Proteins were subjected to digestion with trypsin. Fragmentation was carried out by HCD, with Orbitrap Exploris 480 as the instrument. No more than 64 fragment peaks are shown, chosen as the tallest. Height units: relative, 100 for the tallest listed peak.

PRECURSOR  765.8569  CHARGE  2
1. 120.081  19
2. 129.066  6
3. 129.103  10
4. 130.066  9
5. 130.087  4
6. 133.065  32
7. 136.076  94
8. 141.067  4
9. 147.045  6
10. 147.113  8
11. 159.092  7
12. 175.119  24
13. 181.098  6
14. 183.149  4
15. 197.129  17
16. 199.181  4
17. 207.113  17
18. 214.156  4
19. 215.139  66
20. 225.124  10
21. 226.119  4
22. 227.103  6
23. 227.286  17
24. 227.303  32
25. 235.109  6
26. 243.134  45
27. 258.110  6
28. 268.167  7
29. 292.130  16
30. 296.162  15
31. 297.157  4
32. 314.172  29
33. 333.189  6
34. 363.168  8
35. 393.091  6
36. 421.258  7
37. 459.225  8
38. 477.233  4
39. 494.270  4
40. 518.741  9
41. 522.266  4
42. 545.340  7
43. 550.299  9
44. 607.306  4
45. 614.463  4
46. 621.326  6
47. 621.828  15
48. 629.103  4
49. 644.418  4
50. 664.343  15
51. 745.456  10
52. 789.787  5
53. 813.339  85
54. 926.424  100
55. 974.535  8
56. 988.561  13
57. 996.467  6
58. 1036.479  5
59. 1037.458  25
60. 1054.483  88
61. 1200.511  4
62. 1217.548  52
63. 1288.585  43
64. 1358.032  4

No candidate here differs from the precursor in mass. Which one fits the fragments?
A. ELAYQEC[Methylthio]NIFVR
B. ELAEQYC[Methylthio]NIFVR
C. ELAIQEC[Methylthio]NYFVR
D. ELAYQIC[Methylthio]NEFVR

Choice D (ELAYQIC[Methylthio]NEFVR). Matched b and y ion counts: 9 for A, 6 for B, 6 for C and 12 for D.

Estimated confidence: confident
Interpreted peaks:
y7 926.424
immonium Y 136.076
y8 1054.483
y6 813.339
a2 215.139
y9 1217.548
b2 243.134
y10 1288.585
b3 314.172
y8-NH3 1037.458
y1 175.119
immonium F 120.081
int AY-CO 207.113
int YQ 292.130
b3-H2O 296.162
y5 664.343
b2-H2O 225.124
y8-H2O++ 518.741
y4 550.299
b4-H2O 459.225
int AYQ 363.168
y3 421.258
int AY 235.109
int C[Methylthio]NE 393.091
y8-H2O 1036.479
y9-NH3 1200.511
b4 477.233